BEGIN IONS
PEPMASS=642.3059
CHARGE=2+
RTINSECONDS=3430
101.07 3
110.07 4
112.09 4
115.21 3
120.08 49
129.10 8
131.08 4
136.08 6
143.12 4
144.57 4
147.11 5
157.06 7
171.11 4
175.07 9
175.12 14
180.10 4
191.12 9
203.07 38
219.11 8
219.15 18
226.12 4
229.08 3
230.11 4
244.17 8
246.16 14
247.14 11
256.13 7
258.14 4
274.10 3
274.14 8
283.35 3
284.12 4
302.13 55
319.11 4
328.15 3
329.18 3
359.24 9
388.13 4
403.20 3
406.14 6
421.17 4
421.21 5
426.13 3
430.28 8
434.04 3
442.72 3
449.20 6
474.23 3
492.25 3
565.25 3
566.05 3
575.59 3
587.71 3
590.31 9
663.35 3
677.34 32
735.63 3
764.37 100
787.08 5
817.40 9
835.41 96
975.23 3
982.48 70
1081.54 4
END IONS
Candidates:
#1 SDVFASSC(cam)AIAR	99%
Monoisotopic mass: 1282.5976 Da | Matched intensity: 80% | Neutral mass: 1282.597 Da
Fragment matches: y1 at 175.12, y2 at 246.16, y3 at 359.24, y4 at 430.28, y5 at 590.31, y6 at 677.34, y7 at 764.37, y8 at 835.41, y9 at 982.48, y10 at 1081.54, b2 at 203.07, b3 at 302.13, b4 at 449.20, y8-H2O at 817.40, b3-H2O at 284.12, a2 at 175.07, a3 at 274.14, a4 at 421.21, internal-FA-CO at 191.12, internal-FA at 219.11, internal-VF-CO at 219.15, internal-VF at 247.14, internal-SC(cam)A at 319.11, internal-ASSC(cam) at 406.14, imm. R-NH3 at 112.09, imm. F at 120.08

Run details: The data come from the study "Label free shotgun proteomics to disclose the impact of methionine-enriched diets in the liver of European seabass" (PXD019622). Species of origin: Dicentrarchus labrax. Sample details: material: liver; time: 85 days of feeding. Protease used: trypsin. Run on Q Exactive.